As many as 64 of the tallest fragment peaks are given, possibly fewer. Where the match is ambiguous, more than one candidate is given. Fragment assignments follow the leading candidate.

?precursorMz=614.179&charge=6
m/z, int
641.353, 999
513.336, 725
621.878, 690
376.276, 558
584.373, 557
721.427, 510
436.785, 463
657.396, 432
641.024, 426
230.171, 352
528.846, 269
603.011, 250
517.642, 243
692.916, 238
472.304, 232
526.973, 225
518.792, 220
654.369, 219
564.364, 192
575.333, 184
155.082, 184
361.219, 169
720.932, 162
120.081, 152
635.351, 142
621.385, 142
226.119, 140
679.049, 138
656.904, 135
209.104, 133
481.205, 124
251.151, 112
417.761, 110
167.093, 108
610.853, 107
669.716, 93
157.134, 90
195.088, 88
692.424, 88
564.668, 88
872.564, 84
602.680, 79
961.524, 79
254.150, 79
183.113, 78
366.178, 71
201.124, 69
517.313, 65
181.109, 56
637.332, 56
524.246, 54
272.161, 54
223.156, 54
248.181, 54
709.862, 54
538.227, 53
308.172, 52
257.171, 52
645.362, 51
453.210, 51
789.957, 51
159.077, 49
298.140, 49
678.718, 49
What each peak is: 376.276 is y1, 513.336 is y2, 257.171 is y2 2+, 584.373 is y3, 721.427 is y4, 361.219 is y4 2+, 417.761 is y5 2+, 518.792 is y7 2+, 575.333 is y8 2+, 610.853 is y9 2+, 654.369 is y10 2+, 872.564 is b4, 436.785 is b4 2+, 472.304 is b5 2+, 528.846 is b6 2+, 564.364 is b7 2+, 621.878 is b8 2+, 657.396 is b9 2+, 692.916 is b10 2+, 789.957 is b12 2+, 526.973 is b12 3+, 564.668 is b13 3+, 603.011 is b14 3+, 961.524 is b15 2+, 641.353 is b15 3+, 679.049 is b16 3+, 645.362 is y10-H2O 2+, 155.082 is int. PG, 159.077 is int. SA, 167.093 is int. GH-CO, 181.109 is int. HA-CO, 183.113 is int. LS-H2O, 195.088 is int. GH, 201.124 is int. LS, 209.104 is int. HA, 223.156 is int. HL-CO, 226.119 is int. PGA, 251.151 is int. HL, 254.150 is int. ALS-H2O, 272.161 is int. ALS, 308.172 is int. GHL, 366.178 is int. HLD, 453.210 is int. SDLH, 481.205 is int. HLDD, 230.171 is tag ion
Best candidate: [+229.1629]-K[+229.1629]VADALAS[+27.9949]AAGHLDDLPGALSALSDLHAHK[+229.1629] 0.90
PTMs: a TMT 6/10/11-plex tag on the N-terminus, a TMT 6/10/11-plex tag on K1, formylation on S8 and a TMT 6/10/11-plex tag on K30; Elemental formula: C154[13C]12H270N41[15N]3O49; Bond coverage: 21 of 29; Species: Mus musculus

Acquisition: The sample material stems from Mus musculus. The sample: material: liver. Digestion of the proteins employed trypsin. Acquisition instrument: Q Exactive HF.